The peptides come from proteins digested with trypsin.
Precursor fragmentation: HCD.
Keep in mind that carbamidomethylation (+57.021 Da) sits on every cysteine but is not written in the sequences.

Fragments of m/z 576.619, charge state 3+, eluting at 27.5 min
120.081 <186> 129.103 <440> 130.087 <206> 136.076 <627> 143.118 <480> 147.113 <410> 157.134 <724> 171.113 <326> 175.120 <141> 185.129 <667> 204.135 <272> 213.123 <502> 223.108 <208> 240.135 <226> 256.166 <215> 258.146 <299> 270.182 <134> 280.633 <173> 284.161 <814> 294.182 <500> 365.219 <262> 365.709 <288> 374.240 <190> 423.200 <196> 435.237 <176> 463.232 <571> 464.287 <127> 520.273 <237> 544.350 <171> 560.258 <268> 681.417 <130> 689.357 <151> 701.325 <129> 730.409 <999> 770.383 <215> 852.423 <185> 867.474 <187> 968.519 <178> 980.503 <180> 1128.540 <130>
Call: ALAADGTCTGEHGIGLGK [high, 99%]
Modifications: only the fixed ones
Monoisotopic mass: 1726.8308 Da
Cleavages seen: 10 of 17
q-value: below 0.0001
Ions assigned:
y1: 147.11
y2: 204.14
y4: 374.24
y6: 544.35
y9: 867.47
y10: 968.52
y11: 1128.54
y14++: 701.33
b2: 185.13
b3: 256.17
y1-H2O: 129.10
y1-NH3: 130.09
a2: 157.13